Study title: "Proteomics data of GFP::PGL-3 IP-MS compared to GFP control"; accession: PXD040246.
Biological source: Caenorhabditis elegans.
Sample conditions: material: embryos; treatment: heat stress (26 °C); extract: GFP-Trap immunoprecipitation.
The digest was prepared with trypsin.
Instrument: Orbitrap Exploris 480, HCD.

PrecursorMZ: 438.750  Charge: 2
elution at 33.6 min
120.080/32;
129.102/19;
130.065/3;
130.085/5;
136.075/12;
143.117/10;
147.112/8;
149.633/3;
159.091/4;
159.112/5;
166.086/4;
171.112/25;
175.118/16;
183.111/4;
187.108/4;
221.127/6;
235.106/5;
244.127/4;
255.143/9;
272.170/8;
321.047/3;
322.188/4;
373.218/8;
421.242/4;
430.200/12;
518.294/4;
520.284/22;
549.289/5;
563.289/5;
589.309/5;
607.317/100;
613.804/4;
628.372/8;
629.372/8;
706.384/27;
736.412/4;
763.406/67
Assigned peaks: y1 +R 175.118, y2 +P 272.170, y3 +T 373.218, y4 +F 520.284, y5 +S 607.317, y6 +V 706.384, y7 +G 763.406, b2 +LG 171.112, y2-NH3 255.143, y5-H2O 589.309, a2 143.117, int. VS-CO 159.112, int. VS 187.108, int. SF 235.106, int. GVS 244.127, imm. F 120.080
Peptide call: LGVSFTPR 99%
PTMs: none
Formula: C40H65N11O11
Bond coverage: 7 of 7
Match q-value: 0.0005
Protein: Calponin-homology (CH) domain-containing protein (fln-1, U4PBJ9)
Measured neutral mass: 875.485 Da